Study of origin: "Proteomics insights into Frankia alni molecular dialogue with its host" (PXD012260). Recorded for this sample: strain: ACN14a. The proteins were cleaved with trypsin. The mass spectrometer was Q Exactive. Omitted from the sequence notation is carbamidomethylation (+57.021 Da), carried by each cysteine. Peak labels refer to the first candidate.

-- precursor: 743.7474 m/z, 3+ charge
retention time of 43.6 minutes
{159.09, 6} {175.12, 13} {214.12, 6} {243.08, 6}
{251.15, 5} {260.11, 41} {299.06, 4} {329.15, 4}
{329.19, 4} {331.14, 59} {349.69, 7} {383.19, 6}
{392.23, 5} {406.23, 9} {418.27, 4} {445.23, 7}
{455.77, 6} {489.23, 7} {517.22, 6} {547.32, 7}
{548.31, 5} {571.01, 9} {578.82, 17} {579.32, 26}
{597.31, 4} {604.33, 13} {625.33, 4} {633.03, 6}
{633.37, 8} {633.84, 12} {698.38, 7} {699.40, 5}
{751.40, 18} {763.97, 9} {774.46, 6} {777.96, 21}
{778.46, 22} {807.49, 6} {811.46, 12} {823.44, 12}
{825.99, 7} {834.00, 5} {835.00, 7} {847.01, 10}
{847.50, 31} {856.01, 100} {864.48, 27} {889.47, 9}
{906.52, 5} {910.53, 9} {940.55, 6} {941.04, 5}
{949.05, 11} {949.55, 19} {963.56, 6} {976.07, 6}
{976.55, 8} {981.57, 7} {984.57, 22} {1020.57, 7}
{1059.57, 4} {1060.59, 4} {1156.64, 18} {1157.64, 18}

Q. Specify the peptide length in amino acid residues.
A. Length: 22 residues.

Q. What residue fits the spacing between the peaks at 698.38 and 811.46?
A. Here the gap is 113.08, a match for leucine or isoleucine (L/I) with its residue mass of 113.08.

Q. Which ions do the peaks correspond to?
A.
- y4, 418.27
- y6 +GE, 604.33
- y7 +F, 751.40
- y8 +L, 864.48
- y9 +V, 963.56
- y10 +G, 1020.57
- b2 +LH, 251.15
- b4 +GH, 445.23
- b7 +PVG, 698.38
- b7++, 349.69
- b8 +I, 811.46
- b8++, 406.23
- b9 +V, 910.53
- b9++, 455.77
- b10 +A, 981.57
- b13++ +NNG, 633.84
- b13-NH3++, 625.33

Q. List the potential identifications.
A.
1. LHGHPVGIVANNGVLFGESALK (90%)

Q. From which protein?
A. Propionyl-CoA carboxylase beta chain (accD, Q0RL03), residues 359 to 380.

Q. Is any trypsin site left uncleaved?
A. Missed sites: 0.

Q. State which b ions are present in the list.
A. b2, b4, b7, b8, b9, b10 and b13.